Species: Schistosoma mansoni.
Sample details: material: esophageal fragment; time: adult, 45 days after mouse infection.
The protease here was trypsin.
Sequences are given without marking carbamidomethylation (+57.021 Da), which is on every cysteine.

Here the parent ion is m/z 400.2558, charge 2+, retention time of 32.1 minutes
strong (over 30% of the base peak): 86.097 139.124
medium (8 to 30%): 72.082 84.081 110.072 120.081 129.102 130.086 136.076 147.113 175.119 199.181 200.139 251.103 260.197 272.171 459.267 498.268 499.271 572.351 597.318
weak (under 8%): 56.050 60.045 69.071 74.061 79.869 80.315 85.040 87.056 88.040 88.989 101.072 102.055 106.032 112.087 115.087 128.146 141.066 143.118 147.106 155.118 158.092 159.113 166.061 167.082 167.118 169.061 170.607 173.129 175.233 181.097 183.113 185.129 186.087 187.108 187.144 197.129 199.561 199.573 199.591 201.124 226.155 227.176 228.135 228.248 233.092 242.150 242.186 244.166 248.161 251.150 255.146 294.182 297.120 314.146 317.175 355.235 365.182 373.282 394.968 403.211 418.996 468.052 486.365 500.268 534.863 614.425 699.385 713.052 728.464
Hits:
  ANQLLLK, 0.50
  ANQLLIK, 0.50
I/L variants: identical fragment masses.
Neutral mass: 798.497 Da
Interpreted peaks for the leading candidate:
86.097  Imm-L/I
129.102  y1-H2O
147.113  y1
84.081  Imm-K-NH3
130.086  y1-NH3
260.197  y2
101.072  Imm-Q
373.282  y3
169.061  b2-NH3
186.087  b2
87.056  Imm-N
614.425  y5
297.120  b3-NH3
728.464  y6
486.365  y4
355.235  int(QLL)
242.186  y2-H2O
314.146  b3
158.092  a2